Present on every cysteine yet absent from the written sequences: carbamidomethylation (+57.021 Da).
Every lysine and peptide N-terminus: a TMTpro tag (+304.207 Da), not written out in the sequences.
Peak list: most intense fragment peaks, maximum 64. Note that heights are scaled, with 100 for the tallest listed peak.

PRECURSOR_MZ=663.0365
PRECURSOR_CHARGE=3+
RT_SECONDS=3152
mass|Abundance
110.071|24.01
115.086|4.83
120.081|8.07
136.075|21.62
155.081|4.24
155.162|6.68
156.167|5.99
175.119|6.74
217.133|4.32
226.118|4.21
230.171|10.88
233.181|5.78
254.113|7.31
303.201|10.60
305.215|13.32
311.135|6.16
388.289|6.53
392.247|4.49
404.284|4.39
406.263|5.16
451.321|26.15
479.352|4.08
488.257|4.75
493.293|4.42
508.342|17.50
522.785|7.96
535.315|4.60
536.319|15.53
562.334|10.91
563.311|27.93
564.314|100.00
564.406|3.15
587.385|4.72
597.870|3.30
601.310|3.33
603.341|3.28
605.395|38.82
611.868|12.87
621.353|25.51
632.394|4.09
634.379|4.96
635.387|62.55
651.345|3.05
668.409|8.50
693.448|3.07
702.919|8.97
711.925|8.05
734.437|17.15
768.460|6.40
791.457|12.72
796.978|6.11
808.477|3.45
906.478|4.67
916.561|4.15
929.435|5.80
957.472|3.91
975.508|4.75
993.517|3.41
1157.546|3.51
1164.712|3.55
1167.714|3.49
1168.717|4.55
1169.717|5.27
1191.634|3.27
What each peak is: {"120.081": "imm. F", "136.075": "imm. Y", "303.201": "y3++", "305.215": "whole tag", "406.263": "b1", "451.321": "y1", "493.293": "b2", "508.342": "y2", "587.385": "y3-H2O", "603.341": "b3-H2O", "605.395": "y3", "621.353": "b3", "734.437": "b4", "768.460": "y4", "791.457": "b5", "906.478": "b6", "975.508": "b7"}
Ranked matches:
* TSQLGDS(-h2o)PFYPGK: likely, 80%
Observed mass: 1986.088 Da

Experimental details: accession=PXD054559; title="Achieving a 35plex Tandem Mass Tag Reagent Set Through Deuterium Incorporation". Taxonomy: Homo sapiens. The protease here was trypsin. Ion dissociation was performed by HCD.